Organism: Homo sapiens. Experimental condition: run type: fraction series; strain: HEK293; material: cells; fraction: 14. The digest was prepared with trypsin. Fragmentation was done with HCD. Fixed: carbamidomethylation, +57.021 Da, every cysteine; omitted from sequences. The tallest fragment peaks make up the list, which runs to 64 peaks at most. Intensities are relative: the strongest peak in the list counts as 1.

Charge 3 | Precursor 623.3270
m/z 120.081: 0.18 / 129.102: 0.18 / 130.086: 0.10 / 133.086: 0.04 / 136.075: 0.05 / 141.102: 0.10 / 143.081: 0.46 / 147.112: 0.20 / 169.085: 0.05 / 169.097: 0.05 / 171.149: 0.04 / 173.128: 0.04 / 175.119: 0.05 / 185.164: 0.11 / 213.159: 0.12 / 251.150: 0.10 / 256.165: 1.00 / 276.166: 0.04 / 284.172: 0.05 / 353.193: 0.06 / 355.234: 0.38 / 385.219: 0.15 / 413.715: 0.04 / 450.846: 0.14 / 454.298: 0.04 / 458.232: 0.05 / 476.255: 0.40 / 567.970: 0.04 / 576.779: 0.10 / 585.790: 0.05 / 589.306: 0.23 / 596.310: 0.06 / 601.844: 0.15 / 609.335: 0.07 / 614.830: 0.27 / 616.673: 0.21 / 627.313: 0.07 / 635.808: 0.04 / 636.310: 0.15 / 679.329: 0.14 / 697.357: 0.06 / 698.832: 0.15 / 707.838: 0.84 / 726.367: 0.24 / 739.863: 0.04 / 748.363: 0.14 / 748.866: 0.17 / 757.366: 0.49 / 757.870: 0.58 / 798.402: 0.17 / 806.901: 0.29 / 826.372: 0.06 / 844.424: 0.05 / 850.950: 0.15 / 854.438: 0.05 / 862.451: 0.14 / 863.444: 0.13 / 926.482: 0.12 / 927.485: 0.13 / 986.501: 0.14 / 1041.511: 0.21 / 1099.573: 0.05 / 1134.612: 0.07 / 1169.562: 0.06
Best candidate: (carb)-VLVVGSTQDSLHGFTHK, confident, 99%
Formula: C82H130N24O26
Theoretical neutral mass: 1866.9588 Da
From protein: BBSome complex member BBS1 (BBS1, Q8NFJ9)
Position in protein: 301-317
Organism: Homo sapiens
Ions assigned: 256.165 (b2+) | 707.838 (y13++) | 757.870 (y14++ iso1) | 757.366 (y14++) | 143.081 (b1+) | 355.234 (b3+) | 806.901 (y15++) | 726.367 (y6+) | 589.306 (y5+) | 1041.511 (y9+) | 147.112 (y1+) | 129.102 (y1-H2O+) | 120.081 (immonium F) | 798.402 (y15-NH3++) | 748.866 (y14-NH3++) | 698.832 (y13-H2O++) | 385.219 (y3+) | 679.329 (y12++) | 748.363 (y14-H2O++) | 927.485 (y8+ iso1) | 863.444 (y16++) | 926.482 (y8+) | 213.159 (internal LV) | 185.164 (internal LV-CO) | 130.086 (y1-NH3+) | 576.779 (y10-NH3++) | 251.150 (internal LH) | 1169.562 (y10+) | 854.438 (y16-H2O++) | 284.172 (y2+) | 635.808 (y11++) | 454.298 (b4+)